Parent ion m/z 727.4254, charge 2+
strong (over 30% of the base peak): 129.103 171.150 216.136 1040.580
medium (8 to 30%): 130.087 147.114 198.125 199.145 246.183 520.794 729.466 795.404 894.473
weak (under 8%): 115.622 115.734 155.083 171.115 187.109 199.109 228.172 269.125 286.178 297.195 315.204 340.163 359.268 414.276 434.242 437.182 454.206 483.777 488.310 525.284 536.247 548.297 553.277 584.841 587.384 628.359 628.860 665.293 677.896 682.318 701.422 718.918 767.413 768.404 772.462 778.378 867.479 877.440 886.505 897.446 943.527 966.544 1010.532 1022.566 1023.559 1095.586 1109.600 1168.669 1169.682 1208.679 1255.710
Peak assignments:
147.114 y1 +K
246.183 y2 +V
359.268 y3 +L
488.310 y4 +E
587.384 y5 +V
701.422 y6 +N
772.462 y7 +A
886.505 y8 +N
943.527 y9 +G
1040.580 y10 +P
520.794 y10^2
1168.669 y11 +K
584.841 y11^2
1255.710 y12 +S
628.359 y12^2
677.896 y13^2 +V
199.145 b2 +VV
286.178 b3 +S
414.276 b4 +K
867.479 b9
434.242 b9^2
966.544 b10 +V
483.777 b10^2
1095.586 b11 +E
548.297 b11^2
1208.679 b12 +L
129.103 y1-18
130.087 y1-17
228.172 y2-18
1022.566 y10-18
1023.559 y10-17
171.150 a2
718.918 parent-17^2
155.083 internal-PG
187.109 internal-VS
198.125 internal-SK-18
216.136 internal-SK
269.125 internal-PGN
297.195 internal-VSK-18
315.204 internal-VSK
340.163 internal-PGNA
454.206 internal-PGNAN
553.277 internal-PGNANV
628.860 y12^2+i
1169.682 y11+i
First choice: VVSKPGNANVELVK (0.99)
Elemental formula: C64H112N18O20
Calculated mass: 1452.8300 Da
Source protein: Mam33p (MAM33, A0A1D8PRG4)
Species: Candida albicans
Precursor neutral mass: 1452.836 Da
Residues whose order the peaks leave open: none

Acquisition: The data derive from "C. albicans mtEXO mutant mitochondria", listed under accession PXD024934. Organism(s): Candida albicans. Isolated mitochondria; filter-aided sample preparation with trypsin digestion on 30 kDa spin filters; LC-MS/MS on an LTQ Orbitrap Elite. Recorded for this sample: material: isolated mitochondria; extract: FASP trypsin digest. Proteolysis was carried out with trypsin. Precursors were fragmented using HCD; instrument: LTQ Orbitrap Elite.